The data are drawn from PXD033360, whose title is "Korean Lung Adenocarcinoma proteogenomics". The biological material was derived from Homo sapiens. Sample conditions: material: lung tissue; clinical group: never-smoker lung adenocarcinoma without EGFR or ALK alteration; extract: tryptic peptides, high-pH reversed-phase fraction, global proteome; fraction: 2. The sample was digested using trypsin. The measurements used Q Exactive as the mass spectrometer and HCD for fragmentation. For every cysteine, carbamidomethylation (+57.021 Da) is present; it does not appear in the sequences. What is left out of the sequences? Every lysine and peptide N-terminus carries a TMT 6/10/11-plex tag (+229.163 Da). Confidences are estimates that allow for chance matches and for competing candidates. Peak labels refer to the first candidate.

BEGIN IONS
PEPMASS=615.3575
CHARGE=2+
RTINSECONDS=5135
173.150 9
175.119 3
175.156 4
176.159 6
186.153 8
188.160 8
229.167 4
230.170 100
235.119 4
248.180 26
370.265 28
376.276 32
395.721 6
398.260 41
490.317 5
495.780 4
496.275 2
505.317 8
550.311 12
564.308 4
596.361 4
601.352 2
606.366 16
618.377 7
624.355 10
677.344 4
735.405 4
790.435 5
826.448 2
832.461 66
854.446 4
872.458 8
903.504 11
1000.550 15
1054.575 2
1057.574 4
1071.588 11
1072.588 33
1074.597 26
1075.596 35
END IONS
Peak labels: y1 at 376.276; y2 at 505.317; y3 at 606.366; y4 at 735.405; y5 at 832.461; y6 at 903.504; b2 at 398.260; b4 at 624.355; b6 at 854.446; a2 at 370.265; a4 at 596.361; a6 at 826.448; whole tag at 230.170
First choice: PAPETEK
Posterior probability: 0.99
Modifications: only the fixed ones
Formula: C49[13C]8H94N10[15N]2O17
Calculated mass: 1228.7069 Da
Matched intensity: 56%
Source protein: Complement C3 (C3, P01024)
Species: Homo sapiens
Precursor neutral mass: 1228.700 Da